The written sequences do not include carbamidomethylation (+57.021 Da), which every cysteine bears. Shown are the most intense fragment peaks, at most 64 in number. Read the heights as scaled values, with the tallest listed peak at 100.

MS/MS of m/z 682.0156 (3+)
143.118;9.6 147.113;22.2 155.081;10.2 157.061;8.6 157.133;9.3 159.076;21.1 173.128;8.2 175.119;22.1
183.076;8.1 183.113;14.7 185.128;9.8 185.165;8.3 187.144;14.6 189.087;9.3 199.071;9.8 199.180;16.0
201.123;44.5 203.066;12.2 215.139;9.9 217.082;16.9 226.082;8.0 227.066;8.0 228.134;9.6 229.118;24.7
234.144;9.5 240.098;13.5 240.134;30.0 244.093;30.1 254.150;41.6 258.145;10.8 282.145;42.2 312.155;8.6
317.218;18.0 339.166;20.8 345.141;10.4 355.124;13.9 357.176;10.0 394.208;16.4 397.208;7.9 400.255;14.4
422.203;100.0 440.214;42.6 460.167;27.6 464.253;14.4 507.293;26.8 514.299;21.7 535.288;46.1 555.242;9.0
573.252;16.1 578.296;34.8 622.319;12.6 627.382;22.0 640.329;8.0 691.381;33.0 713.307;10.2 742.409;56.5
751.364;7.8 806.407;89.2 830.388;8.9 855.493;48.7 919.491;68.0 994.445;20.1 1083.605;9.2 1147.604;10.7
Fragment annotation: [(147.113, "y1"), (317.218, "y3"), (464.253, "y4"), (578.296, "y5"), (691.381, "y6"), (806.407, "y7"), (919.491, "y8"), (1147.604, "y10"), (183.076, "b2"), (282.145, "b3"), (339.166, "b4"), (440.214, "b5"), (640.329, "b7"), (400.255, "y4-64"), (514.299, "y5-64"), (627.382, "y6-64"), (742.409, "y7-64"), (855.493, "y8-64"), (1083.605, "y10-64"), (422.203, "b5-18"), (535.288, "b6-18"), (622.319, "b7-18"), (751.364, "b8-18"), (994.445, "b10-18"), (155.081, "a2"), (254.150, "a3"), (159.076, "internal-GT"), (173.128, "internal-LS-28"), (183.113, "internal-LS-18"), (187.144, "internal-TL-28"), (189.087, "internal-SE-28"), (199.071, "internal-SE-18"), (201.123, "internal-LS"), (215.139, "internal-TL"), (217.082, "internal-SE"), (228.134, "internal-IN"), (229.118, "internal-DI"), (240.134, "internal-VGT-18"), (244.093, "internal-QD"), (258.145, "internal-VGT"), (345.141, "internal-SEQ"), (357.176, "internal-QDI"), (460.167, "internal-SEQD")]
Proposed peptide: (pyro)-QAVGTLSEQDIIDINM(ox)GLK - almost certain
Modifications: cyclisation to pyroglutamate on the N-terminus and oxidation on M16 | Monoisotopic mass: 2043.0194 Da | Matched intensity: 82% | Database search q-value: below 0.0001 | Taxon: Aliivibrio salmonicida | Measured neutral mass: 2043.025 Da | Residues the ladder does not order: Q1-A2, L6-S7, E8-Q9, D10-I11, G17-L18

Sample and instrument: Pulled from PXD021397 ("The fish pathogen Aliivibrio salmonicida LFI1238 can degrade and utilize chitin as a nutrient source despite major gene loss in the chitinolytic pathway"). Taxon: Aliivibrio salmonicida LFI1238. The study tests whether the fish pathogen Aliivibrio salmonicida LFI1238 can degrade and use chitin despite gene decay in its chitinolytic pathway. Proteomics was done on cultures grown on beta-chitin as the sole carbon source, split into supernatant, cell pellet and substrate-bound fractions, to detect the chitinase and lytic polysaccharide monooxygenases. Experimental condition: strain: LFI1238; medium: minimal medium with 1% beta-chitin as sole carbon source; time: mid-exponential phase. The proteins had been digested by trypsin. The peptide ions were fragmented by HCD; the mass spectrometer was Q Exactive.